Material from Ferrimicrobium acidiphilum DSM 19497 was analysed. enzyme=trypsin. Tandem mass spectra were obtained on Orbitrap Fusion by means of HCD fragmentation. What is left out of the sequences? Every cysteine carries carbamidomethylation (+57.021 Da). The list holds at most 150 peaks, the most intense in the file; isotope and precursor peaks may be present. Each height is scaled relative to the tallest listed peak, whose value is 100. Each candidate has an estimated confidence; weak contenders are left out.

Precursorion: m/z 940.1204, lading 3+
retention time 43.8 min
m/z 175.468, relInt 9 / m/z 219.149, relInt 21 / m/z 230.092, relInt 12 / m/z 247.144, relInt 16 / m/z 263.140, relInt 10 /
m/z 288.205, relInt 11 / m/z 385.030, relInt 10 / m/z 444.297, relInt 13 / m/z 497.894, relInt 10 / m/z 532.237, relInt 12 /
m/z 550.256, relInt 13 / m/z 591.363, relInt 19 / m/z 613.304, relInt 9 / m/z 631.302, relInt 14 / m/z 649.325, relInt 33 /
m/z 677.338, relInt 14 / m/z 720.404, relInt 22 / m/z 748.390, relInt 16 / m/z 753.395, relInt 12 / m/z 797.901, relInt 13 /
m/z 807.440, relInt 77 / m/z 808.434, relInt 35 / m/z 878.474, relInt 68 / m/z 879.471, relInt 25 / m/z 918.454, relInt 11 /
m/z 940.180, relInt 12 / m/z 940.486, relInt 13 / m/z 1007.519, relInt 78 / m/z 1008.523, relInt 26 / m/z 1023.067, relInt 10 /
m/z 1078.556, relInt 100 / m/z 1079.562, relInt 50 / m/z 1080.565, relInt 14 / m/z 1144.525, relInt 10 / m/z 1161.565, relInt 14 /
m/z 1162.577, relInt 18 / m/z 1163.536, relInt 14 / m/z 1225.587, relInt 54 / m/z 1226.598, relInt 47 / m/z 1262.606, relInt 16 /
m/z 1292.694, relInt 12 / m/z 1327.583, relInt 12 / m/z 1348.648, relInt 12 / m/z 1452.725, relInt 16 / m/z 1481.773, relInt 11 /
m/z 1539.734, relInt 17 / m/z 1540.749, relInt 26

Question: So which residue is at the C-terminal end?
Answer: R, arginine.

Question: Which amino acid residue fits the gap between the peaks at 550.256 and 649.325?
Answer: Gap 99.069: valine (V), residue mass 99.068.

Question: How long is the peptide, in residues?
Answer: 26 amino acid residues.

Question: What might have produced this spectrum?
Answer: FVSTDVVDETSVSNLM[Oxidation]AEASEFGVIR
Estimated probability: 0.99

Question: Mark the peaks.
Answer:
219.149  a2
247.144  b2
288.205  y2
444.297  y4
532.237  b5-H2O
550.256  b5
591.363  y5
613.304  y11++
631.302  b6-H2O
649.325  b6
720.404  y6
748.390  b7
807.440  y7
878.474  y8
879.471  y8 isotope
1007.519  y9
1008.523  y9 isotope
1078.556  y10
1079.562  y10 isotope
1080.565  y10 2nd isotope
1225.587  y11
1226.598  y11 isotope
1348.648  b13-H2O
1452.725  y13
1539.734  y14
1540.749  y14 isotope

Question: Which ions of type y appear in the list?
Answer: y2, y4, y5, y6, y7, y8, y9, y10, y11, y13 and y14.